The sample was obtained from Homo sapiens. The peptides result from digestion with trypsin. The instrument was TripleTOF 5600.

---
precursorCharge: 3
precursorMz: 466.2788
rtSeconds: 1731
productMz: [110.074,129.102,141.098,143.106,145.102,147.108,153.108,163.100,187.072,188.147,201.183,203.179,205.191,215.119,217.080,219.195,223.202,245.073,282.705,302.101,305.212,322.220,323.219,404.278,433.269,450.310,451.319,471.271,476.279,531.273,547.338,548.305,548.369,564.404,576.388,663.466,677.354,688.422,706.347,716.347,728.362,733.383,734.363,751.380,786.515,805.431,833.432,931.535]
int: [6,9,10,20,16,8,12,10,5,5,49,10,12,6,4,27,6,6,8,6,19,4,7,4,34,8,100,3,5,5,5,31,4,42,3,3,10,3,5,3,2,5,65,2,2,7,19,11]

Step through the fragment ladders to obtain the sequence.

The precursor ion (m/z 466.2788, charge 3+) has a neutral mass of 1395.815 Da.

y series from the C-terminal end, starting value H2O + H+ (19.018):
y1 451.319: +432.301 = K(+304.21)
y2 564.404: +113.085 = L/I
y3 663.466: +99.062 = V
Delta (MH+ - last y): 733.36 = a stretch of undetermined residues

b series (read from the N-terminus; start 1.007, a proton):
b1 433.269: +432.262 = Q with the terminal +304.21
b2 548.305: +115.036 = D
b4 734.363: +186.058 = a gap consistent with A + D, or E + G
b5 833.432: +99.069 = V
The whole peptide (MH+ - H2O) lies 545.38 above the last b ion, matching a gap consistent with K(+304.21) + L/I

Combined: (+304.21)-QD[gap 186.058]VLK(+304.21). These steps give only the mass of each gap. Mass does not tell L from I, so L stands for either.

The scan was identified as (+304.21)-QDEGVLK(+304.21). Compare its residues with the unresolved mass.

186.058 = EG (calculated 186.064)
Its calculated mass is 1395.818 Da, and the precursor gives 1395.815.

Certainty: near certain, 99%
Fragment assignments:
451.32,y1
734.36,b4
564.40,y2
433.27,b1
548.31,b2
833.43,b5
305.21,tag ion
282.71,y2++
805.43,a5
302.10,DEG internal
531.27,b2-NH3
187.07,EG internal
716.35,b4-H2O
663.47,y3